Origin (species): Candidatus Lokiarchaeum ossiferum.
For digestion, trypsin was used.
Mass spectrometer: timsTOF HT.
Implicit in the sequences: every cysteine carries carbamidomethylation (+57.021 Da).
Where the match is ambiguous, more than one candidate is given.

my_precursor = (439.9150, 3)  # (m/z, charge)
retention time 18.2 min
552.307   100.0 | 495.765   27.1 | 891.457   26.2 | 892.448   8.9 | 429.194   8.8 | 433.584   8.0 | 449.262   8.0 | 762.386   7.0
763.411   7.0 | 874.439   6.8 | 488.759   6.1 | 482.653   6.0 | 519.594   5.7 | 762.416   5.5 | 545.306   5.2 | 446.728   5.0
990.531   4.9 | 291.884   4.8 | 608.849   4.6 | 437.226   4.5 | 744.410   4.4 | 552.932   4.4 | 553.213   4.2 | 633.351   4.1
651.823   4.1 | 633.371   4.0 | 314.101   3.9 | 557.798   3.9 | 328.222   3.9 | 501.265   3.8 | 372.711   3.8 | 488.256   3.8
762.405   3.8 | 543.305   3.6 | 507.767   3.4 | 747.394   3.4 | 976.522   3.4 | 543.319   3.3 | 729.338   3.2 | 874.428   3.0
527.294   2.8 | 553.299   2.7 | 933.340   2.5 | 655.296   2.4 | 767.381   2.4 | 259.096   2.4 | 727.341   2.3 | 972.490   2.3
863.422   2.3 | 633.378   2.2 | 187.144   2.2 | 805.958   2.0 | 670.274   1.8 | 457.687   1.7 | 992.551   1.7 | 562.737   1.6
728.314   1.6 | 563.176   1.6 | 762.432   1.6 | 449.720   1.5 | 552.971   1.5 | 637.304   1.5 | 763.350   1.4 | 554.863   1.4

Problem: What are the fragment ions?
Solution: 633.371 [y5], 762.405 [y6 +E], 891.457 [y7 +E], 990.531 [y8 +V], 495.765 [y8++], 552.307 [y9++ +I], 608.849 [y10++ +I], 328.222 [b3 +TII], 744.410 [y6-H2O], 372.711 [y6-H2O++], 874.428 [y7-NH3], 437.226 [y7-H2O++], 543.305 [y9-H2O++], 187.144 [a2]

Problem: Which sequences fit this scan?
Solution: {"TIIVEESDRKK": "99%"}

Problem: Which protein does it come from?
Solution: DNA-directed RNA polymerase M/15kDa subunit domain-containing protein (NEF87_000343, A0ABY6HL67), residues 83 to 93.